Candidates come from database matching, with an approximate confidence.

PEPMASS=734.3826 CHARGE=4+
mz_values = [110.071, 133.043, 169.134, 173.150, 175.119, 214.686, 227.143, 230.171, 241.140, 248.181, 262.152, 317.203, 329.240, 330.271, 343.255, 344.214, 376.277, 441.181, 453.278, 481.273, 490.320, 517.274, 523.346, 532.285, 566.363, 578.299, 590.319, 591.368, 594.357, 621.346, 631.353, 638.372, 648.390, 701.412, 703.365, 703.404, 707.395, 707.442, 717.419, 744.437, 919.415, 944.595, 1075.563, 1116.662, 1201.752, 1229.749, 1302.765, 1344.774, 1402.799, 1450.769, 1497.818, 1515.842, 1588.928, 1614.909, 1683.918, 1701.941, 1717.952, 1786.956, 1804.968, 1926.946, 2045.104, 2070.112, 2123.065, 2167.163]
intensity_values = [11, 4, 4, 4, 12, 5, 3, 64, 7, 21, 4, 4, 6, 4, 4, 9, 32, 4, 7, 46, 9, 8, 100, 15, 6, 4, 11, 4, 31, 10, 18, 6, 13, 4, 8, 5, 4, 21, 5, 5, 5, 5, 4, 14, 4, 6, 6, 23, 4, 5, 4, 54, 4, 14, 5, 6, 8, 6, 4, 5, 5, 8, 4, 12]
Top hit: [TMT6plex]-SNVGK[TMT6plex]GNIDGNVSC[Carbamidomethyl]SENLVANTAR, 90%
Modified residues: a TMT 6/10/11-plex tag on the N-terminus, a TMT 6/10/11-plex tag on K5 and carbamidomethylation on C14
Elemental formula: C114[13C]8H206N36[15N]2O43S
Bonds covered: 6 of 23
Protein: PHD finger protein 3 (PHF3, Q92576)
Location: 1618-1641
Organism: Homo sapiens
Precursor neutral mass: 2933.501 Da
Residues the ladder does not order: N2-K5, G6-N17, A20-A23
Annotated peaks:
y1: 175.119
y5: 532.285
y6: 631.353
y7: 744.437
b1: 317.203
b5: 944.595
b11-NH3: 1497.818
b13-NH3: 1683.918
imm(C(cam)): 133.043
intact tag: 230.171

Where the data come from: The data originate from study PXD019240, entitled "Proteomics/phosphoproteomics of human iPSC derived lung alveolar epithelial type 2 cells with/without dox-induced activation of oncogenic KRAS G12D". Species: Homo sapiens. The sample: strain: iPSC line with NKX2-1 GFP and SFTPC tdTomato reporters; material: iPSC-derived alveolar epithelial type 2 cells; genotype: doxycycline-inducible KRAS G12D in AAVS1; extract: whole proteome; tmt mix: doxycycline vs vehicle. Digest: trypsin. Instrument = Q Exactive HF-X. Where isotope peaks gave a fragment's charge, it was converted to its singly charged m/z.